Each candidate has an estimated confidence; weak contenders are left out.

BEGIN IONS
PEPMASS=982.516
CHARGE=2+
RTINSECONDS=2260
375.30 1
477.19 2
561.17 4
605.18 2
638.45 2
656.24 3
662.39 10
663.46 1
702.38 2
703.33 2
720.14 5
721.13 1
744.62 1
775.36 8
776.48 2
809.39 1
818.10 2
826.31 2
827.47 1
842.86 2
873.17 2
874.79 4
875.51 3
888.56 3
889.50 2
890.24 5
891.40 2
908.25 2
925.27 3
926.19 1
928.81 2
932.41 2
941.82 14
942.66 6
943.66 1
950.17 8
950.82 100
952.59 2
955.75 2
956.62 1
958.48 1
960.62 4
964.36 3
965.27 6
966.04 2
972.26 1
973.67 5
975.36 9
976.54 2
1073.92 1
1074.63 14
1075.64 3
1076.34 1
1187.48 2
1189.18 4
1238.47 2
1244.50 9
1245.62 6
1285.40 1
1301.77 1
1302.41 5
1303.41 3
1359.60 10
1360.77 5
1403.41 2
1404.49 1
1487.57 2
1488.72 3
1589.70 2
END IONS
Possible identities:
1. TNNM[Oxidation]KDGIVSLITGETVR	99%
Modifications: oxidation on M4 | Chemical formula: C81H142N24O30S | Calculated mass: 1963.0044 Da | Bonds covered: 12 of 17 | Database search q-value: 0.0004 | Species: Trichococcus patagoniensis | Order taken from the database: T1-N2, G7-I8, G14-E15, T16-R18
Fragment assignments: 477.19 -> b4, 561.17 -> y5, 662.39 -> y6, 663.46 -> y6 isotope, 720.14 -> b6, 721.13 -> b6 isotope, 775.36 -> y7, 776.48 -> y7 isotope, 818.10 -> y15(2+), 874.79 -> y16(2+), 888.56 -> y8, 889.50 -> y8 isotope, 890.24 -> b8, 891.40 -> b8 isotope, 975.36 -> y9, 976.54 -> y9 isotope, 1074.63 -> y10, 1075.64 -> y10 isotope, 1244.50 -> y12, 1245.62 -> y12 isotope, 1302.41 -> b12, 1303.41 -> b12 isotope, 1359.60 -> y13, 1360.77 -> y13 isotope, 1487.57 -> y14, 1589.70 -> b15

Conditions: The sample material stems from Trichococcus patagoniensis. Conditions of this sample: strain: DSM 18806T; material: cells; treatment: growth at 0 °C; extract: French press lysate, in-gel tryptic digest; fraction: gel slice b. For digestion, trypsin was used. Data were collected with CID fragmentation on LTQ Orbitrap. The fragment scans are low resolution (about ±0.5 m/z).